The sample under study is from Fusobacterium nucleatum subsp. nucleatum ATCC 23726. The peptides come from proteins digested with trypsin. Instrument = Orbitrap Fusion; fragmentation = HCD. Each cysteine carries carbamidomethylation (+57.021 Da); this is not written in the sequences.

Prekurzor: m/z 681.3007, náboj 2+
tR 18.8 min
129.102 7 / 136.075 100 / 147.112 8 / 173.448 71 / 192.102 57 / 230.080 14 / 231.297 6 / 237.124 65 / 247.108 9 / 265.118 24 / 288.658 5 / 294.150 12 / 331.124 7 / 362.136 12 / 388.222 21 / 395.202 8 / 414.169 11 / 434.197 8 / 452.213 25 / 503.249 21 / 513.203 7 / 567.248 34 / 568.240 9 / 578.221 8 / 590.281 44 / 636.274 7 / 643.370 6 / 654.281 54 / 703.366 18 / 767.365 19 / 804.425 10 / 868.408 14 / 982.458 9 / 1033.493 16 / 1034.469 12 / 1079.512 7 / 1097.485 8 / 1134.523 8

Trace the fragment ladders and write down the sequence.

Converting the precursor at m/z 681.3007 (2+) to neutral mass gives 1360.587 Da.

Series: y; read from: C-terminus; start: water plus a proton (19.018):
y1 147.112: +128.094 = K
y2 294.150: +147.038 = M(+15.99)
y3 395.202: +101.052 = T
y4 452.213: +57.011 = G
y5 567.248: +115.035 = a mass that would fit D
y6 654.281: +87.033 = S
y7 767.365: +113.084 = L/I
y8 868.408: +101.043 = T
y9 982.458: +114.050 = N
y10 1097.485: +115.027 = D
Mass difference, last y ion to MH+: 264.11 = a gap (could be T + Y, in either order)

The steps fix (264.11 Da)DNTLS(115.035 Da)GTM(ox)K, where a mass stands for residues that they leave open. I and L are not distinguished.

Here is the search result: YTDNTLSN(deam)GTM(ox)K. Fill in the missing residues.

The gap of 264.11 is YT, calculated 264.111.
The gap of 115.035 is N(deam), calculated 115.027.
Calculated mass 1360.582 Da; observed 1360.587 Da.

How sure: high, 99%
Interpreted peaks: 136.075 [imm Y] | 237.124 [a2] | 654.281 [y6] | 590.281 [y6-CH4SO] | 567.248 [y5] | 452.213 [y4] | 265.118 [b2] | 503.249 [y5-CH4SO] | 388.222 [y4-CH4SO] | 767.365 [y7] | 703.366 [y7-CH4SO] | 868.408 [y8] | 230.080 [internal DN] | 362.136 [b3-H2O] | 294.150 [y2] | 247.108 [b2-H2O] | 982.458 [y9] | 147.112 [y1] | 395.202 [y3] | 1097.485 [y10] | 331.124 [internal TDN] | 129.102 [y1-H2O] | 636.274 [y6-H2O]